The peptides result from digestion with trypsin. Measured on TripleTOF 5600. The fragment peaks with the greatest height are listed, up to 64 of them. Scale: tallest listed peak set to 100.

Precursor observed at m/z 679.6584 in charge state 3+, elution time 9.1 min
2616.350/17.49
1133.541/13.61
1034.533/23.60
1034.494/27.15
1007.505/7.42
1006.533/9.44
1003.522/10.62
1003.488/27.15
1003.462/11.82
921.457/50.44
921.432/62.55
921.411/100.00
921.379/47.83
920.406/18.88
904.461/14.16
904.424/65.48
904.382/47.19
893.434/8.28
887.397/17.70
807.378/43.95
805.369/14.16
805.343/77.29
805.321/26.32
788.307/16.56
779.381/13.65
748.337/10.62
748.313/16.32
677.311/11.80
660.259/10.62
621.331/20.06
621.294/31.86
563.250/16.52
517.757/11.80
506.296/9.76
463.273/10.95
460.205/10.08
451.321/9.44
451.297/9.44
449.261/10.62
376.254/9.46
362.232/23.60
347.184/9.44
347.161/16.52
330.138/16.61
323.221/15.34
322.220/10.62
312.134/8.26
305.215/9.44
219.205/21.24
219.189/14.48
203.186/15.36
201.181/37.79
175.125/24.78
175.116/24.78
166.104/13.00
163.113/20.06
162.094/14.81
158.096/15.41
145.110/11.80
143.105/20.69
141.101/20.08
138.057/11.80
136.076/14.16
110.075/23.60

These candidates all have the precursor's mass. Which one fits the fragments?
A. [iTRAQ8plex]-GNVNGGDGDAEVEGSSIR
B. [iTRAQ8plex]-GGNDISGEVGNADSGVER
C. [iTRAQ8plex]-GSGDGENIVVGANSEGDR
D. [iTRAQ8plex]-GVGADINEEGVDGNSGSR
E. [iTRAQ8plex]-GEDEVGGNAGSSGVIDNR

C
Compare the matched b and y ions: 2 for A, 5 for B, 13 for C, 2 for D and 4 for E.

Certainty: near certain
Marked peaks: 175.116 (y(1)), 330.138 (y(3)-17), 347.161 (y(3)), 362.232 (b(1)), 449.261 (b(2)), 506.296 (b(3)), 563.250 (y(5)), 660.259 (y(6)-17), 748.313 (y(7)), 779.381 (a(6)), 788.307 (y(8)-17), 805.343 (y(8)), 807.378 (b(6)), 887.397 (y(9)-17), 904.382 (b(7)-17), 904.424 (y(9)), 921.411 (b(7)), 1003.488 (y(10)), 1034.494 (b(8))